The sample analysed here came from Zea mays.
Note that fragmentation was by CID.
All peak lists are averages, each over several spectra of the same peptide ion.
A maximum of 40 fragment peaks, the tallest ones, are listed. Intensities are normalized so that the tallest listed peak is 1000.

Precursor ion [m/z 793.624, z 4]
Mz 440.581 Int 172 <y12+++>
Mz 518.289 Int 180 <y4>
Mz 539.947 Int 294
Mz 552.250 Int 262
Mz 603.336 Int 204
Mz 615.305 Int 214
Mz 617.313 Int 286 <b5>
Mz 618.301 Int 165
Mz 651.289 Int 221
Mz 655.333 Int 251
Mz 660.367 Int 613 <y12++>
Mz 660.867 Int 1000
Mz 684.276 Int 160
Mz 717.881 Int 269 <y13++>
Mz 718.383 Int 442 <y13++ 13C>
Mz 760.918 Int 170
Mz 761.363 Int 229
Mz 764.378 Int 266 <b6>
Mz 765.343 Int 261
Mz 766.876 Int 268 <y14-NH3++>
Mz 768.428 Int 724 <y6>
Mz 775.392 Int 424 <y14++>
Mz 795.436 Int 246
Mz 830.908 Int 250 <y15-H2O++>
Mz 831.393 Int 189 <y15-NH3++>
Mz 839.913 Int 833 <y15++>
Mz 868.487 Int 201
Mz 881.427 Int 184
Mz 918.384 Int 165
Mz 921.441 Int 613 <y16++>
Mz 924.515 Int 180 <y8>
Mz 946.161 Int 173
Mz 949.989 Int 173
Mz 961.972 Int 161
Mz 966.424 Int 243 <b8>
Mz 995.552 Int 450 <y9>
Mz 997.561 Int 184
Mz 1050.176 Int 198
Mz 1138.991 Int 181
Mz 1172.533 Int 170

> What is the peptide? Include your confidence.
VIIC(+57.02)MFDSSNYYEDDPNLAGVIHTIER
Confidence: 99%